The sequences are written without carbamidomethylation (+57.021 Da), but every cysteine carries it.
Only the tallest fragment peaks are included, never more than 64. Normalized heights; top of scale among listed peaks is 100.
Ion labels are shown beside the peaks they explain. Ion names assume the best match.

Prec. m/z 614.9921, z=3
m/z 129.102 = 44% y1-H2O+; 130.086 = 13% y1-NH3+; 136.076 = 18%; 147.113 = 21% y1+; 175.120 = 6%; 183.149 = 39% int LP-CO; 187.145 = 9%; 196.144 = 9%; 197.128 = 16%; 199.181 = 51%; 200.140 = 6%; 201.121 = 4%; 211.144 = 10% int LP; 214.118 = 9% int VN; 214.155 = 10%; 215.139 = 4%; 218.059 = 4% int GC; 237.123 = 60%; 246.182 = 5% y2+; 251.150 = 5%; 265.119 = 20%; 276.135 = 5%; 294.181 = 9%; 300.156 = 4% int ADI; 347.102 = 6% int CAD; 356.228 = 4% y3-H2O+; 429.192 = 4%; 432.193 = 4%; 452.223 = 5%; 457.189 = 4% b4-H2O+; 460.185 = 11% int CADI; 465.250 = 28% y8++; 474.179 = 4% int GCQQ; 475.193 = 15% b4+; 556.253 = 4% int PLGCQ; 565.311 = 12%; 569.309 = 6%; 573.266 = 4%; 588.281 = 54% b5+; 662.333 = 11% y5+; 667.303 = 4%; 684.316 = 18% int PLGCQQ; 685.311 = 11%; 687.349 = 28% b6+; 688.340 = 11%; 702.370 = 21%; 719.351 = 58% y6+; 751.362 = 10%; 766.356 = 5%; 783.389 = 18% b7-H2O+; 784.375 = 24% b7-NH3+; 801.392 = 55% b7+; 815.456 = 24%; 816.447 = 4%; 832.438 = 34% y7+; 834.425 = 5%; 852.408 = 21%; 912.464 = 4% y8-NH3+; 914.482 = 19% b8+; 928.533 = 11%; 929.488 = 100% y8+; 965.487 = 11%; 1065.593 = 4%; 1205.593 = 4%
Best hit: KCADIVNLPLGCQQVK (confidence 99%)
Mods: only the fixed ones | Calculated mass: 1841.9492 Da | Mass error: +2.9 ppm | Explained intensity: 61% | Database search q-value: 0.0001 | From protein: Uncharacterized protein (DPMN_176532, A0A9D4E9N2) | Organism: Dreissena polymorpha

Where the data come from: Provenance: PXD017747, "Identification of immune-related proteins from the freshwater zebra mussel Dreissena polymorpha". Organism: Dreissena polymorpha. Proteins were digested with trypsin. Which instrument? Q Exactive HF.